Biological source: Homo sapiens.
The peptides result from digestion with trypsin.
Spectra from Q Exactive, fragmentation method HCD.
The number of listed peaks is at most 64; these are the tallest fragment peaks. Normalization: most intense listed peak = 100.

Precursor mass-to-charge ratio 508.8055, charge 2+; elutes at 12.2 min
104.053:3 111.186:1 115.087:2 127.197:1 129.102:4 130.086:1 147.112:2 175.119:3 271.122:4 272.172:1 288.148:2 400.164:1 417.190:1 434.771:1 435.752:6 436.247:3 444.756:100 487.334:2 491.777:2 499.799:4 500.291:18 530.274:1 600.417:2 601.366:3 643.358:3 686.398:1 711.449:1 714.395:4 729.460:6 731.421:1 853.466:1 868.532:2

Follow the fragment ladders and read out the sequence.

Given a precursor m/z of 508.8055 and a charge of 2+, the neutral mass equals 1015.596 Da.

Beginning at water plus a proton (19.018), read the y ions from the C-terminus:
y1 147.112: +128.094 = K
y 487.334: +340.222 = a stretch of undetermined residues
y 600.417: +113.083 = L/I
y 729.460: +129.043 = E
Last y ion to MH+: 287.14 = a gap, perhaps M + R, or T + W

Reading from the N-terminal end, the b series starts at a proton (1.007):
b2 288.148: +287.141 = a gap, perhaps M + R, or T + W
b3 417.190: +129.042 = E
b4 530.274: +113.084 = L/I
b5 643.358: +113.084 = L/I
b6 714.395: +71.037 = A
Difference between MH+ less water and the last b ion: 284.20 = a gap, perhaps K + R

Between the cleavages of b 714.395 and y 147.112, by the precursor mass: 156.10 = R

These steps get as far as <gap 287.141>ELLARK, leaving the gaps open. I and L are not distinguished.

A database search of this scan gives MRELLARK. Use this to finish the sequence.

287.141 = MR (calculated 287.142)
Its calculated mass is 1015.596 Da, and the precursor gives 1015.596.

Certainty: 99%
Identified fragments: 104.053: M immonium, 129.102: y1-H2O, 130.086: y1-NH3, 147.112: y1, 271.122: b2-NH3, 288.148: b2, 400.164: b3-NH3, 417.190: b3, 434.771: y7-NH3++, 435.752: b7++, 487.334: y4, 499.799: parent-H2O++, 500.291: parent-NH3++, 530.274: b4, 600.417: y5, 643.358: b5, 686.398: a6, 711.449: y6-H2O, 714.395: b6, 729.460: y6, 853.466: b7-NH3, 868.532: y7-NH3